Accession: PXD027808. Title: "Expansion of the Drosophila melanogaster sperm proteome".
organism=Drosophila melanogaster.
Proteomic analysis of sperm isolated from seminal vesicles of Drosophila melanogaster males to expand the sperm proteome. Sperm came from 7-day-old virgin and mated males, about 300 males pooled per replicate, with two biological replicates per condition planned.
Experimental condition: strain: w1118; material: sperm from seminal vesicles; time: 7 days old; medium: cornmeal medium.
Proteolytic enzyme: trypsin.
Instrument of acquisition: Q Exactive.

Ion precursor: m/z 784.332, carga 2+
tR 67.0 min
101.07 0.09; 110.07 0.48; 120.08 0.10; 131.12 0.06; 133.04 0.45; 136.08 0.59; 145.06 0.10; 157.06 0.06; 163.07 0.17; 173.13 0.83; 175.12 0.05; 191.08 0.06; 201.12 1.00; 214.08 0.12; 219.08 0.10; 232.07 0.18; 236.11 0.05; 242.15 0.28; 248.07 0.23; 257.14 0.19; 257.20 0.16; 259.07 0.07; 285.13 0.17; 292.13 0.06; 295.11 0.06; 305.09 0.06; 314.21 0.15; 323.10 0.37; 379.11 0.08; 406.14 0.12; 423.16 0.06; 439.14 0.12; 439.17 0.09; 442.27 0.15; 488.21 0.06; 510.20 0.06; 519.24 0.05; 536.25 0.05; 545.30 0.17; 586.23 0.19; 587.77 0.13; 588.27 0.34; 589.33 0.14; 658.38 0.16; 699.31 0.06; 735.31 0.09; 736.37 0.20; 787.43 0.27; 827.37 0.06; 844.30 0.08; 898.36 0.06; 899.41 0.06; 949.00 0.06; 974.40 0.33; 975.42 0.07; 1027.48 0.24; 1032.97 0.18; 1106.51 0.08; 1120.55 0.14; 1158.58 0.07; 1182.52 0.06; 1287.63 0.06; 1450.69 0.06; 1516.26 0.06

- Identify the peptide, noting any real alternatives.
  * TVIQFM(+15.99)YQM(+15.99)AC(+57.02)SG | high

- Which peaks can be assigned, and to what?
  101.07 -> Imm-Q; 120.08 -> Imm-F; 133.04 -> Imm-C(cam); 136.08 -> Imm-Y; 145.06 -> y2-H2O; 163.07 -> y2; 173.13 -> a2; 201.12 -> b2; 305.09 -> y3-H2O; 314.21 -> b3; 323.10 -> y3; 379.11 -> M(+15.99)AC(+57.02) internal; 439.17 -> M(+15.99)YQ internal; 442.27 -> b4; 510.20 -> YQM(+15.99)A internal; 536.25 -> IQFM(+15.99) internal; 586.23 -> QFM(+15.99)Y internal; 589.33 -> b5; 736.37 -> b6; 1027.48 -> b8

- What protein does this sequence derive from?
  Cytosol aminopeptidase (loopin-1, Q7K2S9), residues 514 to 526.